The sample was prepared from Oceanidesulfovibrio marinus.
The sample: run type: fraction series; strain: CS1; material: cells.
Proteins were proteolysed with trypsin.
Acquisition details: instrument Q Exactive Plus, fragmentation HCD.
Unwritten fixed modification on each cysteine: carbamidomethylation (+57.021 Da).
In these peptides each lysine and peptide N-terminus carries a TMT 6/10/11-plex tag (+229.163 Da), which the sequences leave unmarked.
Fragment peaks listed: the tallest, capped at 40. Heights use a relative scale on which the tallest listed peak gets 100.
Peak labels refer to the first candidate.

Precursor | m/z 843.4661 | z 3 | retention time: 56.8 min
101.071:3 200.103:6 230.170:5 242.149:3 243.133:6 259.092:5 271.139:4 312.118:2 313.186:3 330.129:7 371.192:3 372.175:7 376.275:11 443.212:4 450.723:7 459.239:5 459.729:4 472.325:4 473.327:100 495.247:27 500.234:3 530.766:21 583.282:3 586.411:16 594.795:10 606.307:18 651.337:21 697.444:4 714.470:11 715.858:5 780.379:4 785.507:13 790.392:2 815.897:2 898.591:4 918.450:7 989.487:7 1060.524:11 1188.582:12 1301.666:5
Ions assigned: 376.28 = y1+ +K, 473.33 = y2+ +P, 586.41 = y3+ +L, 714.47 = y4+ +Q, 785.51 = y5+ +A, 898.59 = y6+ +L, 459.24 = b2+ +ND, 606.31 = b3+ +F, 790.39 = b5+ +PS, 918.45 = b6+ +Q, 989.49 = b7+ +A, 1060.52 = b8+ +A, 1188.58 = b9+ +Q, 1301.67 = b10+ +I, 697.44 = y4-NH3+, 200.10 = internal-QA, 242.15 = internal-QI, 243.13 = internal-IE, 259.09 = internal-EE, 271.14 = internal-QAA, 312.12 = internal-EEA-H2O, 313.19 = internal-AQI, 330.13 = internal-EEA, 371.19 = internal-QIE, 372.18 = internal-IEE, 443.21 = internal-IEEA, 500.23 = internal-QIEE, 583.28 = internal-PSQAAQ, 101.07 = immonium Q, 230.17 = whole tag
Putative peptide: NDFPSQAAQIEEALAQLPK
Estimated probability: 0.99
Other possibilities: none
Theoretical neutral mass: 2527.3688 Da | Precursor mass error: +3.0 ppm | Matched intensity: 73% | Bond coverage: 14 of 18 | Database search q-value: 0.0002 | Protein: ABC transporter domain-containing protein (DQK91_05370, A0A6P1ZLV0) | Organism: Oceanidesulfovibrio marinus | Observed mass: 2527.376 Da